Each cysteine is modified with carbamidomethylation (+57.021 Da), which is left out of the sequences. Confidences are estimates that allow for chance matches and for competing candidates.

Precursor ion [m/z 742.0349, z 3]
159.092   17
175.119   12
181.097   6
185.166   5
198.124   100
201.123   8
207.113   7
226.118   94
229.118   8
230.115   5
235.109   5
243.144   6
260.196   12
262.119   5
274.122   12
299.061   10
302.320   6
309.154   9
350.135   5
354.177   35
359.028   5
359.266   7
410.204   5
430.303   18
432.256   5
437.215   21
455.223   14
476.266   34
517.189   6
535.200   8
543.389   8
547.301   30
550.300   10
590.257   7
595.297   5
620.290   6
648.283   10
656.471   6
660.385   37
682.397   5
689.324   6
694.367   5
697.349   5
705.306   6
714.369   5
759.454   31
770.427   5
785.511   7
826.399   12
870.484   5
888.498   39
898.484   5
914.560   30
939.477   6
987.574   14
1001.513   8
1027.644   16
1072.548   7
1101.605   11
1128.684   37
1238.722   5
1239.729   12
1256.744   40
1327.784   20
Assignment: ICCTLGPSSFNVEVIAGMIR, probability 99%
PTMs: only the fixed ones | Elemental formula: C95H158N26O29S3 | Calculated mass: 2223.0850 Da | Error: -1.0 ppm | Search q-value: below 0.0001 | Source protein: Pyruvate kinase (QR46_0195, A0A132P076) | Position in protein: 44-63 | Neutral mass: 2223.083 Da | Order taken from the database: I1-C2, C3-T4, P7-F10, G17-I19
Marked peaks:
* 175.119 = y1
* 476.266 = y4
* 547.301 = y5
* 660.385 = y6
* 759.454 = y7
* 888.498 = y8
* 987.574 = y9
* 1101.605 = y10
* 274.122 = b2
* 535.200 = b4
* 648.283 = b5
* 705.306 = b6
* 870.484 = y8-H2O
* 517.189 = b4-H2O
* 620.290 = a5

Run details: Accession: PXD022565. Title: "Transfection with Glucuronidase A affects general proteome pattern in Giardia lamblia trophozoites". organism=Giardia duodenalis assemblage B. Sample details: strain: WBC6; material: trophozoites; genotype: wild type (untransfected); medium: modified TYI-S-33. Protease for the digest: trypsin. Measured on Q Exactive HF (HCD).